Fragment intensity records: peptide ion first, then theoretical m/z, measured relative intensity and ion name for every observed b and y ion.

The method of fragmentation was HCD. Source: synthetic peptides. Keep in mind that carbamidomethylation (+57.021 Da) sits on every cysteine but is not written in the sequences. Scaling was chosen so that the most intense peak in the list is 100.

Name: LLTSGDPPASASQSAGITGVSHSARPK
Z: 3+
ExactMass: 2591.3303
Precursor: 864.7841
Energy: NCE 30
msms:
- [227.18, 11, "b2"]
- [328.22, 5, "b3"]
- [558.34, 2, "y5"]
- [587.30, 6, "b6"]
- [684.36, 1, "b7"]
- [695.39, 1, "y6"]
- [748.40, 1, "y15++"]
- [782.43, 3, "y7"]
- [791.92, 3, "y16++"]
- [827.44, 2, "y17++"]
- [870.95, 4, "y18++"]
- [906.47, 2, "y19++"]
- [938.52, 3, "y9"]
- [939.48, 4, "b10"]
- [955.00, 16, "y20++"]
- [1003.52, 100, "y21++"]
- [1039.56, 5, "y10"]
- [1061.04, 3, "y22++"]
- [1061.52, 4, "b23++"]
- [1089.55, 5, "y23++"]
- [1133.06, 6, "y24++"]
- [1175.09, 2, "b25++"]
- [1183.59, 8, "y25++"]
- [1209.67, 2, "y12"]
- [1367.74, 1, "y14"]

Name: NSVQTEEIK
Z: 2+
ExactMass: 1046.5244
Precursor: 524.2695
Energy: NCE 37
msms:
- [147.11, 55, "y1"]
- [202.08, 84, "b2"]
- [260.20, 71, "y2"]
- [301.15, 43, "b3"]
- [374.20, 2, "y6++"]
- [389.24, 30, "y3"]
- [423.73, 2, "y7++"]
- [429.21, 2, "b4"]
- [518.28, 34, "y4"]
- [619.33, 100, "y5"]
- [747.39, 85, "y6"]
- [846.46, 55, "y7"]
- [933.49, 13, "y8"]

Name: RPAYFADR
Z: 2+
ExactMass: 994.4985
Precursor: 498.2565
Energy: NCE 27
msms:
- [175.12, 100, "y1"]
- [254.16, 7, "b2"]
- [325.20, 2, "b3"]
- [420.21, 11, "y7++"]
- [488.26, 6, "b4"]
- [508.25, 2, "y4"]
- [635.33, 8, "b5"]
- [671.31, 4, "y5"]
- [706.37, 11, "b6"]
- [742.35, 7, "y6"]
- [821.39, 95, "b7"]
- [839.40, 65, "y7"]

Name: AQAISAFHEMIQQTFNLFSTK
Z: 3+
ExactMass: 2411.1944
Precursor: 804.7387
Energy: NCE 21
msms:
- [147.11, 5, "y1"]
- [200.10, 49, "b2"]
- [248.16, 2, "y2"]
- [271.14, 35, "b3"]
- [335.19, 12, "y3"]
- [384.22, 16, "b4"]
- [471.26, 5, "b5"]
- [482.26, 9, "y4"]
- [542.29, 2, "b6"]
- [543.28, 5, "y9++"]
- [543.76, 7, "b10++"]
- [600.30, 9, "b11++"]
- [607.31, 12, "y10++"]
- [663.86, 5, "y11++"]
- [664.33, 16, "b12++"]
- [709.39, 9, "y6"]
- [728.36, 19, "b13++"]
- [778.88, 14, "b14++"]
- [852.41, 5, "b15++"]
- [856.46, 21, "y7"]
- [862.43, 5, "y14++"]
- [935.96, 14, "y15++"]
- [957.50, 28, "y8"]
- [965.98, 7, "b17++"]
- [971.48, 23, "y16++"]
- [1015.00, 67, "y17++"]
- [1071.54, 40, "y18++"]
- [1085.56, 19, "y9"]
- [1107.06, 100, "y19++"]
- [1199.59, 12, "b11"]
- [1213.62, 9, "y10"]
- [1327.65, 5, "b12"]
- [1586.79, 5, "y13"]

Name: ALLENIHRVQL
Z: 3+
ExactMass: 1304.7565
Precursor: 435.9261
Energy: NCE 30
msms:
- [132.10, 4, "y1"]
- [185.13, 30, "b2"]
- [260.16, 7, "y2"]
- [326.70, 8, "y5++"]
- [359.23, 3, "y3"]
- [383.24, 5, "y6++"]
- [440.26, 28, "y7++"]
- [504.78, 45, "y8++"]
- [515.33, 30, "y4"]
- [561.32, 100, "y9++"]
- [617.87, 12, "y10++"]
- [652.39, 68, "y5"]
- [765.47, 27, "y6"]
- [879.52, 34, "y7"]
- [1008.56, 11, "y8"]

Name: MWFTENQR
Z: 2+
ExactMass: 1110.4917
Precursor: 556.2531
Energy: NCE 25
msms:
- [175.12, 1, "y1"]
- [303.18, 1, "y2"]
- [318.13, 46, "b2"]
- [397.69, 3, "y6++"]
- [417.22, 5, "y3"]
- [465.20, 6, "b3"]
- [490.73, 7, "y7++"]
- [546.26, 8, "y4"]
- [566.24, 1, "b4"]
- [647.31, 33, "y5"]
- [794.38, 100, "y6"]
- [980.46, 13, "y7"]

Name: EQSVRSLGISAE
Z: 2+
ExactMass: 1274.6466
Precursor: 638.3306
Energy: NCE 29
msms:
- [148.06, 100, "y1"]
- [219.10, 79, "y2"]
- [258.11, 16, "b2"]
- [306.13, 58, "y3"]
- [419.21, 3, "y4"]
- [429.23, 7, "b8++"]
- [476.24, 5, "y5"]
- [485.77, 8, "b9++"]
- [529.29, 13, "b10++"]
- [600.31, 7, "b5"]
- [687.34, 5, "b6"]
- [800.43, 26, "b7"]
- [832.45, 13, "y8"]
- [857.45, 36, "b8"]
- [931.52, 6, "y9"]
- [970.53, 91, "b9"]
- [1018.55, 44, "y10"]
- [1057.56, 43, "b10"]
- [1128.60, 19, "b11"]

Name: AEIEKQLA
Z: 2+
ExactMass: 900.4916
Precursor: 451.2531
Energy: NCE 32
msms:
- [201.09, 100, "b2"]
- [203.14, 12, "y2"]
- [230.15, 1, "y4++"]
- [294.67, 2, "y5++"]
- [314.17, 12, "b3"]
- [331.20, 13, "y3"]
- [350.19, 4, "b6++"]
- [351.21, 5, "y6++"]
- [459.29, 37, "y4"]
- [571.31, 13, "b5"]
- [588.34, 37, "y5"]
- [699.37, 39, "b6"]
- [701.42, 30, "y6"]
- [812.45, 6, "b7"]
- [830.46, 2, "y7"]

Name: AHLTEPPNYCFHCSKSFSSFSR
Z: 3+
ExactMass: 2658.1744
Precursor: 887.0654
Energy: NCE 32
msms:
- [175.12, 2, "y1"]
- [209.10, 66, "b2"]
- [322.19, 30, "b3"]
- [423.24, 4, "b4"]
- [552.28, 11, "b5"]
- [583.28, 2, "y5"]
- [665.30, 3, "y11++"]
- [730.35, 2, "y6"]
- [817.38, 8, "y7"]
- [900.39, 6, "y14++"]
- [945.48, 3, "y8"]
- [957.41, 5, "y15++"]
- [1005.93, 9, "y16++"]
- [1032.51, 7, "y9"]
- [1054.46, 100, "y17++"]
- [1118.98, 5, "y18++"]
- [1169.50, 12, "y19++"]
- [1192.54, 8, "y10"]
- [1226.05, 11, "y20++"]
- [1329.60, 5, "y11"]
- [1330.59, 5, "b11"]
- [1476.67, 3, "y12"]
- [1636.70, 3, "y13"]

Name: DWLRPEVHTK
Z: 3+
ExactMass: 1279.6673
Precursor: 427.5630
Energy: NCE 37
msms:
- [147.11, 55, "y1"]
- [193.11, 11, "y3++"]
- [242.65, 3, "y4++"]
- [248.16, 100, "y2"]
- [302.11, 29, "b2"]
- [355.70, 8, "y6++"]
- [385.22, 30, "y3"]
- [433.75, 15, "y7++"]
- [484.29, 12, "y4"]
- [490.29, 80, "y8++"]
- [571.30, 5, "b4"]
- [583.33, 4, "y9++"]
- [613.33, 5, "y5"]
- [668.35, 1, "b5"]
- [710.38, 20, "y6"]
- [797.39, 9, "b6"]
- [896.46, 2, "b7"]